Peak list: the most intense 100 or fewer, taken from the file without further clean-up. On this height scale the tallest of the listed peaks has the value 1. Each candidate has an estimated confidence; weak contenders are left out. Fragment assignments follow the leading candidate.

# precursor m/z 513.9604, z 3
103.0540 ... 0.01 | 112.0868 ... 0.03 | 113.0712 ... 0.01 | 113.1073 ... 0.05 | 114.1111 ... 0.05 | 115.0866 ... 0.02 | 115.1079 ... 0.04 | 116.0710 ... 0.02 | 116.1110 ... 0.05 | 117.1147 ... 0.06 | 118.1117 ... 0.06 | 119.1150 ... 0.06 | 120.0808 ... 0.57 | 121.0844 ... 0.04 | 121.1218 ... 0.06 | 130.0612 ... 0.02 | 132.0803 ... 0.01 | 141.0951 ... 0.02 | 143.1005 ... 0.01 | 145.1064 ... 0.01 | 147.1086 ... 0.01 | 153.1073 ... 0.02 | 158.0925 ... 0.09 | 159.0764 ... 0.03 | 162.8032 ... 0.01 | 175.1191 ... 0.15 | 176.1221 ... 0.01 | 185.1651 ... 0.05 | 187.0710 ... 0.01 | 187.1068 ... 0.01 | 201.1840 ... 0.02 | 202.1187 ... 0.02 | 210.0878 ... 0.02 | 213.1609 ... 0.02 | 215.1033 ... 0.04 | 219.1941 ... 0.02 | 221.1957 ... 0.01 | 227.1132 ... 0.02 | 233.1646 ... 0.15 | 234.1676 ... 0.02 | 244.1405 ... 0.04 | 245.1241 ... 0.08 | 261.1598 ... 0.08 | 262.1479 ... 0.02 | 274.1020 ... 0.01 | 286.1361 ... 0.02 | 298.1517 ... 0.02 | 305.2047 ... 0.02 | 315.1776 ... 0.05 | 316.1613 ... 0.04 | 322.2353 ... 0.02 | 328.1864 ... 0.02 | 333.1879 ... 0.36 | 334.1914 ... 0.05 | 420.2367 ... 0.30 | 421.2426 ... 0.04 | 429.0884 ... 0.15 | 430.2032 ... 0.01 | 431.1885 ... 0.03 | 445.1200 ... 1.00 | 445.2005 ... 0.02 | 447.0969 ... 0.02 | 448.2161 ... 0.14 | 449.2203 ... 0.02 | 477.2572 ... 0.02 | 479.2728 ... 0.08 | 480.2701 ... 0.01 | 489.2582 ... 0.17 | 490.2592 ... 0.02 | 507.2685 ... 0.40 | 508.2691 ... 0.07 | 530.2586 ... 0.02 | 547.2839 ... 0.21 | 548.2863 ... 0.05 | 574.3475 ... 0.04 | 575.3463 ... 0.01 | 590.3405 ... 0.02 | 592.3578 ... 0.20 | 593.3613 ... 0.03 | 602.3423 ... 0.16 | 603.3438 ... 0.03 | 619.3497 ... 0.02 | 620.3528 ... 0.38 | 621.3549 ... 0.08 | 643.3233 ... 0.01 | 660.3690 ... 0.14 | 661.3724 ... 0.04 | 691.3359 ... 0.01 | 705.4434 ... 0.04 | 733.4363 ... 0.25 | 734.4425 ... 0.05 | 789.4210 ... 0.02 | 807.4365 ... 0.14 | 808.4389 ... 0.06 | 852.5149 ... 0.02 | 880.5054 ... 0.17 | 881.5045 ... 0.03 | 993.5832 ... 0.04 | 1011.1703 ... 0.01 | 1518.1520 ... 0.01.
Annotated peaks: y1 at 175.1191; y2 at 262.1479; y3 at 333.1879; y4 at 448.2161; y5 at 547.2839; y6 at 660.3690; y7 at 807.4365; b1 at 420.2367; b2 at 507.2685; b3 at 620.3528; b4 at 733.4363; b5 at 880.5054; b6 at 993.5832; y1-NH3 at 158.0925; y2-H2O at 244.1405; y2-NH3 at 245.1241; y3-H2O at 315.1776; y3-NH3 at 316.1613; y4-H2O at 430.2032; y4-NH3 at 431.1885; y5-NH3 at 530.2586; y6-NH3 at 643.3233; y7-H2O at 789.4210; b2-H2O at 489.2582; b3-H2O at 602.3423; a2 at 479.2728; a3 at 592.3578; a4 at 705.4434; a5 at 852.5149; int AS at 159.0764; int LV-CO at 185.1651; int DA at 187.0710; int VD-CO at 187.1068; int LV at 213.1609; int VD at 215.1033; int IF-CO at 233.1646; int IF at 261.1598; int DAS at 274.1020; int VDA at 286.1361; int LVD at 328.1864; imm. R-NH3 at 112.0868; reporter ion at 113.1073; reporter ion at 114.1111; reporter ion at 115.1079; reporter ion at 116.1110; reporter ion at 117.1147; reporter ion at 118.1117; reporter ion at 119.1150; reporter ion at 121.1218; y1 M+1 at 176.1221; int IF-CO M+1 at 234.1676; y3 M+1 at 334.1914; b1 M+1 at 421.2426; y4 M+1 at 449.2203; a2 M+1 at 480.2701; b2-H2O M+1 at 490.2592; b2 M+1 at 508.2691; y5 M+1 at 548.2863; a3 M+1 at 593.3613; b3-H2O M+1 at 603.3438; b3 M+1 at 621.3549; y6 M+1 at 661.3724; b4 M+1 at 734.4425; y7 M+1 at 808.4389; b5 M+1 at 881.5045
Top hit: (itraq8)-DSLIFLVDASR (99%)
Molecular formula: C62[13C]7H114N17[15N]O21
Mass error: -1.1 ppm
Bonds covered: 10 of 10

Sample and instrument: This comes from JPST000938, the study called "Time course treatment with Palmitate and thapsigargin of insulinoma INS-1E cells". Source species: Rattus rattus. Sample details: material: INS-1E insulinoma cells; strain: INS-1E. Digestion protease: trypsin. MS2 spectra: HCD, acquired on LTQ Orbitrap Velos.